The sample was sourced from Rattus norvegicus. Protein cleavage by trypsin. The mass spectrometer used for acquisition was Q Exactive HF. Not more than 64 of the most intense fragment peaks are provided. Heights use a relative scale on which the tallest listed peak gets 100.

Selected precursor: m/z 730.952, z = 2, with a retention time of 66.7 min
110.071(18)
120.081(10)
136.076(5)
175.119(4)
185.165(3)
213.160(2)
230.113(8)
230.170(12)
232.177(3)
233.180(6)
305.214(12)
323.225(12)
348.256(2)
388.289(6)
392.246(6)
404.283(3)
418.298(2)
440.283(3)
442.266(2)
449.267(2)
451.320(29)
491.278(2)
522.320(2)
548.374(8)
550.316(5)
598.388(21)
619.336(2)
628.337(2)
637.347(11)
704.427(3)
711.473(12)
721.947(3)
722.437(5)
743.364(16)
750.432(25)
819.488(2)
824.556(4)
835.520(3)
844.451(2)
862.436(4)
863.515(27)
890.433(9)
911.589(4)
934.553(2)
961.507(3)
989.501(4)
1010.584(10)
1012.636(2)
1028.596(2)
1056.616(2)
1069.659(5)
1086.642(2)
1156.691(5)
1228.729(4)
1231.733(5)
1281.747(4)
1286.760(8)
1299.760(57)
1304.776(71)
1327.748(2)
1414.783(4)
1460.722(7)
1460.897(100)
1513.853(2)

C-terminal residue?
The residue is lysine (K).

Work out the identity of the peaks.
- 451.320: y1
- 598.388: y2
- 711.473: y3
- 824.556: y4
- 911.589: y5
- 1012.636: y6
- 1069.659: y7
- 392.246: b1
- 449.267: b2
- 550.316: b3
- 637.347: b4
- 750.432: b5
- 863.515: b6
- 1010.584: b7
- 619.336: b4-H2O
- 522.320: a3
- 835.520: a6
- 721.947: precursor-H2O++
- 722.437: precursor-NH3++
- 1460.897: precursor
- 120.081: immonium F
- 305.214: tag ion

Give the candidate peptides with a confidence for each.
(tmtpro)-SGTSLIFK(tmtpro), 0.99

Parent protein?
Reelin (Reln, P58751), residues 1837 to 1844.